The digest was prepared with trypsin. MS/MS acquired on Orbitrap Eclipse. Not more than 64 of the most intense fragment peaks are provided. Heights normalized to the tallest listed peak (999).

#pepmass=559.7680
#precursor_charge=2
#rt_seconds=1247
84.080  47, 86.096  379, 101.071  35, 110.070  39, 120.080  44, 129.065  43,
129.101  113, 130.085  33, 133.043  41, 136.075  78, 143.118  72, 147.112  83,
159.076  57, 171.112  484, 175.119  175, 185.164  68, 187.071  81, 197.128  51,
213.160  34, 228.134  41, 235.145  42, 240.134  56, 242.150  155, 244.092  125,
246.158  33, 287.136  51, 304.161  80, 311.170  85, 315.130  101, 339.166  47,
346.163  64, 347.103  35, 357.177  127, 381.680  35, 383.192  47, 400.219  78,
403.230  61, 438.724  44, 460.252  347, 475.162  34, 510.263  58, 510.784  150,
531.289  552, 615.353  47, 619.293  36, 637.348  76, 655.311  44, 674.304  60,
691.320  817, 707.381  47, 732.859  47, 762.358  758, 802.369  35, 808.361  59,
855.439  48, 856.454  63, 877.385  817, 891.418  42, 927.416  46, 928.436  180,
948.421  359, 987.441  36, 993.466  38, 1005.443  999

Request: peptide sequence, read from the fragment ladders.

Precursor neutral mass is 1117.521 Da (m/z 559.7680, charge state 2+).

y fragments, read from the C-terminus, starting with one water and one proton (19.018):
y1 175.119: +156.101 = R
y2 304.161: +129.042 = E
y3 403.230: +99.069 = V
y4 460.252: +57.022 = G
y5 531.289: +71.037 = A
y6 691.320: +160.031 = C(+57.02)
y7 762.358: +71.038 = A
y8 877.385: +115.027 = D
y9 948.421: +71.036 = A
y10 1005.443: +57.022 = G
From the last y ion to the intact peptide (MH+): 113.09 = L/I

b-ion series, N-terminus onward, starting at 1.007 (a proton):
b2 171.112: +170.105 = tentatively A + V, or G + L/I, order unknown
b3 242.150: +71.038 = A
b4 357.177: +115.027 = D

LGADAC[Carbamidomethyl]AGVER matches; calculated mass 1117.519 Da. The steps do not tell L from I, so the letters chosen there are not shown by the ladders.

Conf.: confident
Fragment ions:
86.096 immonium L/I
101.071 internal-GA-CO
129.065 internal-GA
133.043 immonium C(cam)
143.118 a2
159.076 internal-AD-CO
171.112 b2
175.119 y1
187.071 internal-AD
228.134 internal-AGV
242.150 b3
244.092 internal-GAD
287.136 y2-NH3
304.161 y2
315.130 internal-GADA
339.166 b4-H2O
346.163 y6++
347.103 internal-DAC[Carbamidomethyl]
357.177 b4
381.680 y7++
403.230 y3
460.252 y4
531.289 y5
691.320 y6
762.358 y7
877.385 y8
948.421 y9
1005.443 y10